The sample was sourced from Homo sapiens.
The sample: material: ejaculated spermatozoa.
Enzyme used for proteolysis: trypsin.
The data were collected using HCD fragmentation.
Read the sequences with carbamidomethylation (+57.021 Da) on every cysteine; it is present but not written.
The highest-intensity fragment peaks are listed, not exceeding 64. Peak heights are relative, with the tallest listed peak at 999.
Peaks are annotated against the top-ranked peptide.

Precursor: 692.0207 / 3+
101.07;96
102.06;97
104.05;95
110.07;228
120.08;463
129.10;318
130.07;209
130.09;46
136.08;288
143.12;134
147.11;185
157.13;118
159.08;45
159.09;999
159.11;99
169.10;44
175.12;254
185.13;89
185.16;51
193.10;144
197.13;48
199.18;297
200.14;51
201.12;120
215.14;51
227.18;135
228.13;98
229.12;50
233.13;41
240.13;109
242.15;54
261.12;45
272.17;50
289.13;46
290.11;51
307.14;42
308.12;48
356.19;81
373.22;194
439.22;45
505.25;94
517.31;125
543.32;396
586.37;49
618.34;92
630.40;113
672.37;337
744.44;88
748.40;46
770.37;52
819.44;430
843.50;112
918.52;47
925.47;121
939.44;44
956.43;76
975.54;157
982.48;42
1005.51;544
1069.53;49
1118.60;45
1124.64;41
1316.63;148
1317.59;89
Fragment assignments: 175.12 y1, 373.22 y3, 543.32 y5, 672.37 y6, 819.44 y7, 1005.51 y8, 1118.60 y9, 242.15 b2, 770.37 b7, 1069.53 b9, 356.19 y3-NH3, 439.22 b4-NH3, 101.07 a1, 201.12 int. LD-CO, 229.12 int. LD, 102.06 E immonium, 120.08 F immonium, 159.09 W immonium
Assignment: QLDVADQWIWFEGLPTR - 0.99
Intensity explained: 48%; Cleavages seen: 9 of 16; Protein match: TP53-target gene 5 protein (TP53TG5, Q9Y2B4); Position in protein: 201-217; Neutral mass: 2073.040 Da